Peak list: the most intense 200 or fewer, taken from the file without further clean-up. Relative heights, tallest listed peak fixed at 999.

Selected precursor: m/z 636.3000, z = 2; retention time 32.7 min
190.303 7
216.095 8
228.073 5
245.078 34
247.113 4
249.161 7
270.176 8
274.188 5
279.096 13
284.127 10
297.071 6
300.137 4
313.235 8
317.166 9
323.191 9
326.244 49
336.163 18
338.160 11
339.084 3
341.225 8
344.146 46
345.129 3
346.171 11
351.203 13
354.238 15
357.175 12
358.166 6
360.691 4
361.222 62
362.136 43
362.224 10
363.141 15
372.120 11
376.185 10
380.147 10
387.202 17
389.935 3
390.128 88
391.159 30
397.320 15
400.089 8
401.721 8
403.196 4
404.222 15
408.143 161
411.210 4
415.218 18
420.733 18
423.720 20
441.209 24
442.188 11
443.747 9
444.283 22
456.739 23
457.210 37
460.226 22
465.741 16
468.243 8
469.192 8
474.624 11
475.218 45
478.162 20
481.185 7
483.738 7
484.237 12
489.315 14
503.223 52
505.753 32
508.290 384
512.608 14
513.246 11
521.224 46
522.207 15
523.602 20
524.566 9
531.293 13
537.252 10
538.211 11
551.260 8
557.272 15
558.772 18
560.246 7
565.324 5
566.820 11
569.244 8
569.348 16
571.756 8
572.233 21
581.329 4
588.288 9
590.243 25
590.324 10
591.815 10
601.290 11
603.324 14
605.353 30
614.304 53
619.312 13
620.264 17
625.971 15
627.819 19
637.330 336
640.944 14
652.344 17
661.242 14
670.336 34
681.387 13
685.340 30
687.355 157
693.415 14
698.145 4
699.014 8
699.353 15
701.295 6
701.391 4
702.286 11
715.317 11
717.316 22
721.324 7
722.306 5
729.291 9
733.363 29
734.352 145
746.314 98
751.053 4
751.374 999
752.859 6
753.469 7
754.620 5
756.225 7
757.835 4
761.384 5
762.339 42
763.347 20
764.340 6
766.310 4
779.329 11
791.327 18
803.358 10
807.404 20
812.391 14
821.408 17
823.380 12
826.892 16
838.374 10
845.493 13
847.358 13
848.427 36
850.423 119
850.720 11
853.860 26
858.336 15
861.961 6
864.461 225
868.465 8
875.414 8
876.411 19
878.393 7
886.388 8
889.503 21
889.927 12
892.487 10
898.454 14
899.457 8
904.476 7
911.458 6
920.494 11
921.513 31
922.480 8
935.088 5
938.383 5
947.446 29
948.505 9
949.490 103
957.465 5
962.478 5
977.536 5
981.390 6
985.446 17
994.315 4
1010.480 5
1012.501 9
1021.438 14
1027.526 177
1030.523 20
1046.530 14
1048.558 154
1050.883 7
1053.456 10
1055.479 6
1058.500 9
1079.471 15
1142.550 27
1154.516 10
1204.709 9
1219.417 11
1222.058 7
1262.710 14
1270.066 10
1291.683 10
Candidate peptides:
* EDYINEFSVR (confidence 99%)
Calculated mass: 1270.5830 Da; Bond coverage: 7 of 9; Neutral mass: 1270.585 Da; Cleavage: one end was not made by the enzyme
What each peak is: 245.078 [b2] | 274.188 [y2] | 361.222 [y3] | 362.224 [y3 isotope] | 380.147 [a3] | 390.128 [b3-H2O] | 408.143 [b3] | 503.223 [b4-H2O] | 505.753 [y8-NH3(2+)] | 508.290 [y4] | 521.224 [b4] | 733.363 [y6-H2O] | 734.352 [y6-NH3] | 751.374 [y6] | 864.461 [y7] | 981.390 [b8-NH3] | 1027.526 [y8] | 1079.471 [b9-H2O] | 1142.550 [y9]

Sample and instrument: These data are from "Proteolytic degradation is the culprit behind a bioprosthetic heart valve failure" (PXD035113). Species of origin: Homo sapiens. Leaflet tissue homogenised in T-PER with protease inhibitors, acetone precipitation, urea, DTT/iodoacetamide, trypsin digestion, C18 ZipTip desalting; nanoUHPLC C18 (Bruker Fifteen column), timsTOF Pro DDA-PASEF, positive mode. The peptides come from proteins digested with trypsin.